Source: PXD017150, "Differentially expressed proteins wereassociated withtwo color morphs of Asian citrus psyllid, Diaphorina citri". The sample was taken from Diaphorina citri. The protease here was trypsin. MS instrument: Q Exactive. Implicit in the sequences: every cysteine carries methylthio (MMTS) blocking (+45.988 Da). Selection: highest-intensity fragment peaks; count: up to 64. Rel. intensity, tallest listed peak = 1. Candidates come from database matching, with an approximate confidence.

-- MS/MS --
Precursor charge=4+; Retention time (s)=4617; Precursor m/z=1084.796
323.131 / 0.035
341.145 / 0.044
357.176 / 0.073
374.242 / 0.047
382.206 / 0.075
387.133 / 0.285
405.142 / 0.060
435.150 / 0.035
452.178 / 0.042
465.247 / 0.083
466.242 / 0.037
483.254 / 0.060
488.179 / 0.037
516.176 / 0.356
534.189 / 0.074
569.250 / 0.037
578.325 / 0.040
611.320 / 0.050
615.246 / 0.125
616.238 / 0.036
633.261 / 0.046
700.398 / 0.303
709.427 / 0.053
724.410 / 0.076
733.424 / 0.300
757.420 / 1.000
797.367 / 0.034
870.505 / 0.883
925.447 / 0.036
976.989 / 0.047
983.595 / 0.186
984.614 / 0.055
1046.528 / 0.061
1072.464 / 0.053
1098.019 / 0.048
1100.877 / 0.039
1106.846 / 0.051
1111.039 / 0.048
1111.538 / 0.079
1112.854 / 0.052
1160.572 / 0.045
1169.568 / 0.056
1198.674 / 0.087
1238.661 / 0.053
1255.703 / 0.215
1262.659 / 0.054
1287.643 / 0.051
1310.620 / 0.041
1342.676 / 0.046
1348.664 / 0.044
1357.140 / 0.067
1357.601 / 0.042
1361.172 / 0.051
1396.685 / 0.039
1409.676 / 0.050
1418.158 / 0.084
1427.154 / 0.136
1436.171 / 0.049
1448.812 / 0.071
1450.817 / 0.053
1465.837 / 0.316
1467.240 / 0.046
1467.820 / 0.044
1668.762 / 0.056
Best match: EM[Oxidation]QEVETNLQEVVFDHLHATAFQGTPLGNTILGPTQNIK
Confidence: 90%
Mods: oxidation on M2
Chemical formula: C190H299N51O63S
Explained intensity: 75%
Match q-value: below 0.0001
Protein match: Mitochondrial-processing peptidase subunit beta (LOC103512280, A0A1S3D669)
Taxon: Diaphorina citri
Measured neutral mass: 4335.155 Da
Order taken from the database: E1-Q3, E6-H18, A19-Q23, G24-T25, P26-L27, N29-T30, P34-Q36, N37-K39
Marked peaks:
m/z 341.145: b3-CH4SO
m/z 357.176: internal QEV
m/z 374.242: y3
m/z 382.206: internal PLGN
m/z 387.133: b3-H2O
m/z 405.142: b3
m/z 483.254: internal PLGNT
m/z 516.176: b4-H2O
m/z 534.189: b4
m/z 615.246: b5-H2O
m/z 616.238: b5-NH3
m/z 633.261: b5
m/z 700.398: y6
m/z 724.410: y14-H2O++
m/z 733.424: y14++
m/z 757.420: y7
m/z 870.505: y8
m/z 983.595: y9
m/z 1072.464: b9-H2O
m/z 1098.019: b18++
m/z 1198.674: y11
m/z 1238.661: y12-NH3
m/z 1255.703: y12
m/z 1357.140: b23++
m/z 1427.154: b25-H2O++
m/z 1436.171: b25++
m/z 1448.812: y14-NH3
m/z 1465.837: y14
m/z 1668.762: b30-NH3++